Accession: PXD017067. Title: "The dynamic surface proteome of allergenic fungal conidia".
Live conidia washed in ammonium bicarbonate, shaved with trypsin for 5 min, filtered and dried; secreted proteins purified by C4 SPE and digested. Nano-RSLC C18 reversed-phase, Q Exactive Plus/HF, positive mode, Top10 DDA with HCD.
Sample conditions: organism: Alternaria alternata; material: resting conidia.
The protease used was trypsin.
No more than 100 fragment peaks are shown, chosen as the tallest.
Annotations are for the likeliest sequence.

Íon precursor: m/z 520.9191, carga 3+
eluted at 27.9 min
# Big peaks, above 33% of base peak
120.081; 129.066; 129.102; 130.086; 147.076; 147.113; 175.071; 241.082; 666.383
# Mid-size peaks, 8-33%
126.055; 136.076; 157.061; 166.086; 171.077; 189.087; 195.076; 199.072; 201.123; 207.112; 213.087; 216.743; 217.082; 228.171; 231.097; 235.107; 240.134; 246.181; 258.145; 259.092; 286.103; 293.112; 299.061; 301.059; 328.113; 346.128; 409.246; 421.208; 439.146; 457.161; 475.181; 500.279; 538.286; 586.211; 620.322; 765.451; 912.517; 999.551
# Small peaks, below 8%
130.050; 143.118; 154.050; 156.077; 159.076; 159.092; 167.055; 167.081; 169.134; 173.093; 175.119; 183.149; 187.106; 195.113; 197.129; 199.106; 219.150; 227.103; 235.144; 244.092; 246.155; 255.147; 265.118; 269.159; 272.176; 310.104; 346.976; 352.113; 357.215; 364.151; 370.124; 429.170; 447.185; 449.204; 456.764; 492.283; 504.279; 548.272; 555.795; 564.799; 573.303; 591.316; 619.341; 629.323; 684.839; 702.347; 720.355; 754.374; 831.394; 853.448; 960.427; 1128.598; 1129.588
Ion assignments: 147.113 [y1+ +K] | 246.181 [y2+ +V] | 409.246 [y3+ +Y] | 538.286 [y4+ +E] | 666.383 [y5+ +K] | 765.451 [y6+ +V] | 912.517 [y7+ +F] | 456.764 [y7++] | 999.551 [y8+ +S] | 500.279 [y8++] | 1128.598 [y9+ +E] | 564.799 [y9++] | 629.323 [y10++ +E] | 175.071 [b2+ +SS] | 129.102 [y1-H2O+] | 130.086 [y1-NH3+] | 228.171 [y2-H2O+] | 555.795 [y9-H2O++] | 620.322 [y10-H2O++] | 684.839 [y11-H2O++] | 157.061 [b2-H2O+] | 286.103 [b3-H2O+] | 147.076 [a2+] | 357.215 [VKE internal] | 364.151 [ESF internal] | 421.208 [KEY internal] | 504.279 [FVKE internal] | 120.081 [immonium F] | 136.076 [immonium Y]
Proposed sequence: SSEEESFVKEYVK - 0.99
Formula: C69H105N15O26
Intensity explained: 49%
Cleavages seen: 11 of 12
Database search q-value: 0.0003